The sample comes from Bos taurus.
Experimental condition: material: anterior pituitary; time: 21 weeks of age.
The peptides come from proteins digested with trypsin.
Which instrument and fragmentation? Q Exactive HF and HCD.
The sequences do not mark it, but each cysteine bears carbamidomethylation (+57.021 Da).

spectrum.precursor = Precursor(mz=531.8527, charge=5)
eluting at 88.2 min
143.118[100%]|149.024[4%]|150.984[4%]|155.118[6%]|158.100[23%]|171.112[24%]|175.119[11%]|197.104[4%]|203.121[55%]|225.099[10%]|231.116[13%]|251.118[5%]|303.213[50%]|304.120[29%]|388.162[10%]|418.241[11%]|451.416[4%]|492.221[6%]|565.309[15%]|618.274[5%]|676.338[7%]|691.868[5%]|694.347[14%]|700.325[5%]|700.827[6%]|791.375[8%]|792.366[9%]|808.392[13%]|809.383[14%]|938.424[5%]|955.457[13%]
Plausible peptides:
- AVMVSHYIHDLSSEMFNEFDKR (prob. 0.90)
PTMs: none | Elemental formula: C117H175N31O36S2 | Intensity explained: 75% | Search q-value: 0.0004 | Residues whose order the peaks leave open: A1-V2, M3-M15
Annotation: a2 = 143.118, int(VM-CO) = 203.121, y2 = 303.213, b2 = 171.112, y4 = 565.309, y5 = 694.347, y6 = 808.392, int(VM) = 231.116, y7 = 955.457, y1 = 175.119, y3 = 418.241, int(SH) = 225.099, int(SHY) = 388.162, y6-NH3 = 791.375, y5-H2O = 676.338, y7-NH3 = 938.424, int(SH-CO) = 197.104